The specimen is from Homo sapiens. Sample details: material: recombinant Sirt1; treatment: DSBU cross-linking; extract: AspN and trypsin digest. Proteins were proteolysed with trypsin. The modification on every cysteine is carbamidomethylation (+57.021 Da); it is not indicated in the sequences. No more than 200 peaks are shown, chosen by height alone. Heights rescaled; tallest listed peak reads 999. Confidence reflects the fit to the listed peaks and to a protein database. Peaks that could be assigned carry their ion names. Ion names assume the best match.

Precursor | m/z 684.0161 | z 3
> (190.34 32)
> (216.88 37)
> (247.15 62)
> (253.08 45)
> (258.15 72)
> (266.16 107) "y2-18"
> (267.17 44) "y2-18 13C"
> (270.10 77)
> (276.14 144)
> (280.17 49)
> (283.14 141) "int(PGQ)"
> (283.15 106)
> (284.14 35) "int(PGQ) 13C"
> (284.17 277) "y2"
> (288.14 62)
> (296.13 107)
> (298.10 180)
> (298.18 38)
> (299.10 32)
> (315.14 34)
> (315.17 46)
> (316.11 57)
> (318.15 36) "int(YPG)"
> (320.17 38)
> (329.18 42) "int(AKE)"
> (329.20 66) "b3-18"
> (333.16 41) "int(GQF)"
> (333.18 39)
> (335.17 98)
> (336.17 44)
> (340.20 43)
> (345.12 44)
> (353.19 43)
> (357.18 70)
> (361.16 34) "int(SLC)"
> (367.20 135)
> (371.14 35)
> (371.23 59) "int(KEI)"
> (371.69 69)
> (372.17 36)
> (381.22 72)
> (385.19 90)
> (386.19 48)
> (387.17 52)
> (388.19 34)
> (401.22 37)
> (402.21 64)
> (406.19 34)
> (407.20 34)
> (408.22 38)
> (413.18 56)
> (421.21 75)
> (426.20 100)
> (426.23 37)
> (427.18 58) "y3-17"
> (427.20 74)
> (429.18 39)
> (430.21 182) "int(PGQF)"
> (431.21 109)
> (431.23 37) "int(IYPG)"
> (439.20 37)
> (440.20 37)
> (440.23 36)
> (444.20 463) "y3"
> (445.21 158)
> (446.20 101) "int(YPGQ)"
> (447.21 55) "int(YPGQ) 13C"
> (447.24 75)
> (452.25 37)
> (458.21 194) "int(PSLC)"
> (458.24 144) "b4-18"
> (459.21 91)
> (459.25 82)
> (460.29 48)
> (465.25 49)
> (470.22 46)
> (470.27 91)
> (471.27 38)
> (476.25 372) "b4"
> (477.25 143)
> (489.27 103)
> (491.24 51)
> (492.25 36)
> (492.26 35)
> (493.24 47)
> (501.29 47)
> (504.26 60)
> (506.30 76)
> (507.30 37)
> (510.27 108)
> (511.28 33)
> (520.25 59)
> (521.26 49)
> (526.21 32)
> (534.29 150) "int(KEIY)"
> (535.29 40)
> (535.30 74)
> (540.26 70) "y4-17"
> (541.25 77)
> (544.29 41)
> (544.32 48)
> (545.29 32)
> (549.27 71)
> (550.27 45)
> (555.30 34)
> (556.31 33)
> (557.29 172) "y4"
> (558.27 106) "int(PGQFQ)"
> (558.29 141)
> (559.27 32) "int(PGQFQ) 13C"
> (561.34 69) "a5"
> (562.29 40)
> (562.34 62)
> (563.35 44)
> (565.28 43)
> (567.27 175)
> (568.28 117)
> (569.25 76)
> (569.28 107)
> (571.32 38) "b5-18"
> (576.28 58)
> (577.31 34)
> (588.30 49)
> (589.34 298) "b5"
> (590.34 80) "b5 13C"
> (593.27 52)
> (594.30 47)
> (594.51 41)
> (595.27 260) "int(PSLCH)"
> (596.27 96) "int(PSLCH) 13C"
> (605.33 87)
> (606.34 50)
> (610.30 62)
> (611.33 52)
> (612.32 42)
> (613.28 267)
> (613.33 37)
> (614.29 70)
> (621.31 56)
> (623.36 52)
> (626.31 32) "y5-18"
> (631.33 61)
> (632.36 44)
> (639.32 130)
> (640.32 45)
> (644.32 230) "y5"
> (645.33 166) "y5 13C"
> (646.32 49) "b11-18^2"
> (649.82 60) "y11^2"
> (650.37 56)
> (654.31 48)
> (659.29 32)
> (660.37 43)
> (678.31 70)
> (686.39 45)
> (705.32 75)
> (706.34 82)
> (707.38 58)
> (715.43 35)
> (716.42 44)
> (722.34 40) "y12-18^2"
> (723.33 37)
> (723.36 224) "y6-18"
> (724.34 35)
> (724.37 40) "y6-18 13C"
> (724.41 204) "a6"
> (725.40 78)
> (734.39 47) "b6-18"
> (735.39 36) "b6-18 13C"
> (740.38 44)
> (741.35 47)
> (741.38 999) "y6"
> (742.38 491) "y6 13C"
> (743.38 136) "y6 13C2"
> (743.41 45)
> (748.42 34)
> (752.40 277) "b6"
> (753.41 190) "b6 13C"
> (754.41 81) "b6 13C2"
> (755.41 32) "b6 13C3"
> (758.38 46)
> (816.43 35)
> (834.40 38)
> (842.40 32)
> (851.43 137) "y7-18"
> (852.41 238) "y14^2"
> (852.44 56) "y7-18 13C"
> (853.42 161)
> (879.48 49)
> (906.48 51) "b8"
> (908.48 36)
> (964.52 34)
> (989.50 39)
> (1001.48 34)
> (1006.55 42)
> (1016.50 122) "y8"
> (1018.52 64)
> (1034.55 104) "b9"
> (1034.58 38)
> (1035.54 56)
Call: FAKEIYPGQFQPSLCHK [very high, 99%]
Calculated monoisotopic mass: 2049.0142 Da | Explained intensity: 47% | Cleavages seen: 11 of 16 | Organism: Homo sapiens | Precursor neutral mass: 2049.026 Da | Residues the ladder does not order: F1-K3, P7-G8, F10-Q11, H16-K17